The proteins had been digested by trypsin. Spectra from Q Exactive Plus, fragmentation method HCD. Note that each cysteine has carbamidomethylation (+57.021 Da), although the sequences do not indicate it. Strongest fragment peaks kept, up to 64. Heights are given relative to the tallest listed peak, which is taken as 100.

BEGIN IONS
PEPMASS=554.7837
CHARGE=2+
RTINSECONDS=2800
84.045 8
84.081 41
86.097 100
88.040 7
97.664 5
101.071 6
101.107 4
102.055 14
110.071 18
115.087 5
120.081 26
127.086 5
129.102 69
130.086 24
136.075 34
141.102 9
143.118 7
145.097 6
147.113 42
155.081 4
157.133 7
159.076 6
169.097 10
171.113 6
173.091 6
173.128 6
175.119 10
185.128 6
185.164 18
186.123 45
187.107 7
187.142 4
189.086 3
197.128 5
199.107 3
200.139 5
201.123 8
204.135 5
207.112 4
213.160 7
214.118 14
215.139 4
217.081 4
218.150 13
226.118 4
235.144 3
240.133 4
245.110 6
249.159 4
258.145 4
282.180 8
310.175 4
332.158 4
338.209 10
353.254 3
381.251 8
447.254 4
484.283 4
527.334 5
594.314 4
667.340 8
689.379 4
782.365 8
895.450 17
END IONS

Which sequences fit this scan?
NVLN(deam)GYGTAAK, probability 99%

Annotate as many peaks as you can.
86.097 immonium L/I | 129.102 y1-H2O | 186.123 a2 | 147.113 y1 | 84.081 immonium K-NH3 | 136.075 immonium Y | 130.086 y1-NH3 | 185.164 int VL-CO | 895.450 y9 | 214.118 b2 | 218.150 y2 | 782.365 y8 | 667.340 y7 | 201.123 y2-NH3 | 213.160 int VL | 145.097 int TA-CO | 173.091 int TA | 159.076 int GT | 200.139 y2-H2O | 310.175 b3-NH3 | 101.107 immonium K | 447.254 y5 | 155.081 int TA-H2O